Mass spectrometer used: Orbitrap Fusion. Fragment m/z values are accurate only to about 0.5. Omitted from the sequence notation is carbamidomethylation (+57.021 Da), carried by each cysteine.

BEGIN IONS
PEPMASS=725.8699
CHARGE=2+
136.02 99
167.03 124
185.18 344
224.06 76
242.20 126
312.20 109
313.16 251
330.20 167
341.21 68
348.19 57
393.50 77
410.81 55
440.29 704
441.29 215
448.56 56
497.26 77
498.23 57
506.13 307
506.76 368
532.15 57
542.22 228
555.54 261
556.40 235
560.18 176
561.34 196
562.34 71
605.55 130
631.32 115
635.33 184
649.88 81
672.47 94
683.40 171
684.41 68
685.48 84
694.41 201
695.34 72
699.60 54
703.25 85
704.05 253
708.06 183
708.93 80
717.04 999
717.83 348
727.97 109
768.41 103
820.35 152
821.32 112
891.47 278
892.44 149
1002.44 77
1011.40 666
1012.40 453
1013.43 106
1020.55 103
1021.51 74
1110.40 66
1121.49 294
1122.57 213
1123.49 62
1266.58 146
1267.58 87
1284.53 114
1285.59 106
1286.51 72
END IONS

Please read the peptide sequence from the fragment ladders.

The precursor at m/z 725.8699 with charge 2+ has a neutral mass of 1449.725 Da.

Reading from the C-terminal end, the y series starts at water plus a proton (19.018):
y 185.18: +166.16 = unidentified residues
y 242.20: +57.02 = G
y 341.21: +99.01 = V
y 440.29: +99.08 = V
y 683.40: +243.11 = tentatively D + K/Q, or E + N, or G + W, or R + S, order unknown
y 820.35: +136.95 = H
y 891.47: +71.12 = A
y 1020.55: +129.08 = E
y 1121.49: +100.94 = T
From: last y ion; to: whole peptide (MH+); difference: 329.24 = unidentified residues

b series, N-terminal residue first, counted from a proton (1.007):
b 330.20: +329.19 = unidentified residues
b 560.18: +229.98 = tentatively D + D, or E + T, or M + V, order unknown
b 631.32: +71.14 = A
b 768.41: +137.09 = H
b 1011.40: +242.99 = tentatively D + K/Q, or E + N, or G + W, or R + S, order unknown
b 1110.40: +99.00 = V
b 1266.58: +156.18 = tentatively R, or G + V, order unknown
Difference between MH+ less water and the last b ion: 166.14 = unidentified residues

Combined: [gap 329.19]TEAH[gap 242.99]VVG[gap 166.16]. These steps give only the mass of each gap.

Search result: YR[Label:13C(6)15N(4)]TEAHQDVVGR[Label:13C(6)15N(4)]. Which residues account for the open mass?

329.19 Da is YR[Label:13C(6)15N(4)], whose residues add up to 329.173.
242.99 Da is QD, whose residues add up to 243.086.
166.16 Da is R[Label:13C(6)15N(4)], whose residues add up to 166.109.
The peptide's calculated mass is 1449.723 Da.

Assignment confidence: secure, 99%
Fragment assignments: 717.04 [prec-H2O 2+]; 440.29 [y4]; 1011.40 [b8]; 1012.40 [b8 isotope]; 185.18 [y1]; 506.13 [b8 2+]; 1121.49 [y10]; 891.47 [y8]; 313.16 [b2-NH3]; 542.22 [b4-H2O]; 441.29 [y4 isotope]; 1122.57 [y10 isotope]; 561.34 [y10 2+]; 635.33 [y11-H2O 2+]; 560.18 [b4]; 683.40 [y6]; 330.20 [b2]; 820.35 [y7]; 892.44 [y8 isotope]; 1266.58 [b11]; 605.55 [b10 2+]; 242.20 [y2]; 167.03 [y1-H2O]; 631.32 [b5]; 312.20 [b2-H2O]; 1020.55 [y9]; 768.41 [b6]; 1267.58 [b11 isotope]; 1002.44 [y9-H2O]; 224.06 [y2-H2O]; 1021.51 [y9 isotope]; 341.21 [y3]; 684.41 [y6 isotope]; 1110.40 [b9]; 532.15 [a4]; 410.81 [y7 2+]